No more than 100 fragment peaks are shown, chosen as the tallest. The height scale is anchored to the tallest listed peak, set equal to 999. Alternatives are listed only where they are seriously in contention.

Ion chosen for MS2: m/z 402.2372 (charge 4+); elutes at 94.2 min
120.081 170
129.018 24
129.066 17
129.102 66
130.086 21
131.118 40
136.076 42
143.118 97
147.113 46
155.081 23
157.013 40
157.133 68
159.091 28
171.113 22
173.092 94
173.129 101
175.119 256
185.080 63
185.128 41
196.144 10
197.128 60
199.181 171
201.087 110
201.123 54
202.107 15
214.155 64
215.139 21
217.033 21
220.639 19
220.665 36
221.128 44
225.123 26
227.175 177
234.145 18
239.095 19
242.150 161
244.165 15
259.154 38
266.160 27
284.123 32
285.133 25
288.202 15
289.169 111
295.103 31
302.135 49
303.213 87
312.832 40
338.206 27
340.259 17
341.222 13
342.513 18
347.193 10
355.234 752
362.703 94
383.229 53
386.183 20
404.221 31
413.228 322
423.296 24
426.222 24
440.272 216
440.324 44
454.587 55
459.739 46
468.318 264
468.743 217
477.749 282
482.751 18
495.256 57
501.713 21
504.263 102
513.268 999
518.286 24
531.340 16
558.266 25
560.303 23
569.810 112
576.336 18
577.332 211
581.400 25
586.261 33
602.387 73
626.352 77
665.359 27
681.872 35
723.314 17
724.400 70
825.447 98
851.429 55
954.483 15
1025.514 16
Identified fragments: 175.119 y1; 303.213 y2; 440.272 y3; 220.639 y3++; 577.332 y4; 289.169 y4++; 724.400 y5; 362.703 y5++; 825.447 y6; 413.228 y6++; 954.483 y7; 477.749 y7++; 513.268 y8++; 342.513 y8+++; 569.810 y9++; 626.352 y10++; 227.175 b2; 355.234 b3; 468.318 b4; 581.400 b5; 560.303 y4-NH3; 404.221 y6-H2O++; 468.743 y7-H2O++; 504.263 y8-H2O++; 681.872 y11-NH3++; 338.206 b3-NH3; 199.181 a2; 440.324 a4; 157.133 internal LA-CO; 173.092 internal AE-CO; 185.128 internal LA; 201.087 internal AE; 214.155 internal LQ-CO; 242.150 internal LQ; 266.160 internal HK; 284.123 internal AET-H2O; 285.133 internal FH; 302.135 internal AET; 386.183 internal TFH; 120.081 imm F
Possible sequences:
1. ILQLLAETFHHKR [very high]
Modifications: none | Elemental formula: C74H120N22O18 | Theoretical neutral mass: 1604.9151 Da | Mass error: +2.9 ppm | Backbone bonds with an ion: 11 of 12 | Organism: Homo sapiens | Observed mass: 1604.920 Da | Residues the ladder does not order: none

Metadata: Sample organism: Homo sapiens. Acquired with HCD fragmentation.